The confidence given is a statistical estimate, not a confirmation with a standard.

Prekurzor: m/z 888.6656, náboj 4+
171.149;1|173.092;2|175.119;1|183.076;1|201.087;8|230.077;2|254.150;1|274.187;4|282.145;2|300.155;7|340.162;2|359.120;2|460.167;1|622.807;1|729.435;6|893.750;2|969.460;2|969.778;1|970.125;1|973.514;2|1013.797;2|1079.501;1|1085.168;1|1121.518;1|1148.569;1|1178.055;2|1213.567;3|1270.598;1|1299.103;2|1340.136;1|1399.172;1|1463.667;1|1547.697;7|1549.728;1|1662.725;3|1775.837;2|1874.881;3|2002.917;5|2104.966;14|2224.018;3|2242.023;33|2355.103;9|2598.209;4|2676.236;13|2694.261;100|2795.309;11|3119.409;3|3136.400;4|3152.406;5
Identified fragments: 175.119 = y1; 274.187 = y2; 729.435 = y6; 973.514 = y8; 1547.697 = y13; 1662.725 = y14; 1874.881 = y16; 2104.966 = y18; 2242.023 = y19; 1121.518 = y19++; 2355.103 = y20; 1178.055 = y20++; 1213.567 = y21++; 1270.598 = y22++; 1299.103 = y23++; 2694.261 = y24; 2795.309 = y25; 1013.797 = y27+++; 201.087 = b2; 300.155 = b3; 2224.018 = y19-H2O; 2676.236 = y24-H2O; 3136.400 = y28-NH3; 183.076 = b2-H2O; 282.145 = b3-H2O; 173.092 = a2; 230.077 = int. ND; 340.162 = int. PGNA; 359.120 = int. NDE; 460.167 = int. NDET
Peptide call: EAVVNDETPGNAIHTEVIDSEENDEDGRIEVR [99%]
Chemical formula: C145H231N43O61
Error: +1.1 ppm
Explained intensity: 87%
Bond coverage: 18 of 31
Neutral mass: 3550.633 Da
Order not fixed by the main ion series: E1-A2, V4-N5, D6-E7, T15-E16, V17-I18, S20-D24, E25-D26, G27-E30

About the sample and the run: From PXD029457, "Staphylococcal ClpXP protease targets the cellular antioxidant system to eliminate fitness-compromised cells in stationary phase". The origin of the sample is Staphylococcus aureus. Digest: trypsin. Measured on Orbitrap Fusion Lumos.